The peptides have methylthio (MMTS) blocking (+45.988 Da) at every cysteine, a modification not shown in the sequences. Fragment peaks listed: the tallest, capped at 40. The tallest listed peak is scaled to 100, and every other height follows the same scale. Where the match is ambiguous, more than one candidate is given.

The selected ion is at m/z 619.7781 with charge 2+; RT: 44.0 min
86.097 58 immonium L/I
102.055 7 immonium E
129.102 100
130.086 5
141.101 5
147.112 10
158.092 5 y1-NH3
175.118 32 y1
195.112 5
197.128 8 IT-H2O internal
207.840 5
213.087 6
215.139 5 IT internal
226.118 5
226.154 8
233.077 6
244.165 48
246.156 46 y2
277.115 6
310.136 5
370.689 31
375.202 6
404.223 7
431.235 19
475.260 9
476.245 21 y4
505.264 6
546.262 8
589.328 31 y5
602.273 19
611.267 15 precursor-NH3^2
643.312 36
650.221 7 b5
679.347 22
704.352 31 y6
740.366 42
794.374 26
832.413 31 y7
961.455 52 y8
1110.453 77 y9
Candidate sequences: {"KCEQDITEAR": "near certain, 99%"}
Mods: only the fixed ones
Molecular formula: C48H83N15O19S2
Precursor mass error: -1.2 ppm
Share of listed intensity explained: 49%
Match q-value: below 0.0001
Neutral mass: 1237.542 Da

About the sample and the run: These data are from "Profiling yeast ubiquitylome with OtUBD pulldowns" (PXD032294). Taxon: Saccharomyces cerevisiae. Sample conditions: material: whole cell lysate, affinity pulldown eluate; medium: YPD; time: mid-exponential phase. The enzyme used for digestion was trypsin. Run on Q Exactive.